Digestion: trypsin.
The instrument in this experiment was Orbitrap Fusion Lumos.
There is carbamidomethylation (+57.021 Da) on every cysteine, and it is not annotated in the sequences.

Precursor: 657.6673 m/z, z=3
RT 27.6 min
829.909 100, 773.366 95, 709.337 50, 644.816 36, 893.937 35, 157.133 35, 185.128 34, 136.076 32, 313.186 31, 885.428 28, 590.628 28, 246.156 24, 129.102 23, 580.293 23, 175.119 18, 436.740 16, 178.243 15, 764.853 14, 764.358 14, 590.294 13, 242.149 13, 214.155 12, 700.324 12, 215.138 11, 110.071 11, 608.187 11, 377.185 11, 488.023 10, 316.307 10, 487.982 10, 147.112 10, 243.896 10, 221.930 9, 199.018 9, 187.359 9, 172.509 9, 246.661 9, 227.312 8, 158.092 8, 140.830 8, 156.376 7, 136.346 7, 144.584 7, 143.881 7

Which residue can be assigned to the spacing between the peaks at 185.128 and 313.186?
With a residue mass of 128.059, glutamine (Q) matches the gap of 128.058.

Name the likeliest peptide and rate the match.
ALQIQEEGTENRINEAR - secure, 99%

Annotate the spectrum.
y(1) (175.119), y(2) (246.156), y(7)++ (436.740), y(10)++ (580.293), y(11)++ (644.816), y(12)++ (709.337), y(13)++ (773.366), y(14)++ (829.909), y(15)++ (893.937), b(2) (185.128), b(3) (313.186), y(1)-NH3 (158.092), y(13)-H2O++ (764.358), y(13)-NH3++ (764.853), y(15)-NH3++ (885.428), a(2) (157.133), int LQ-CO (214.155), int LQ (242.149)

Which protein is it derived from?
LemA family protein (CTM50_06240, A0A2D3NB85), residues 130 to 146; it is shared, with other genes numbering 3.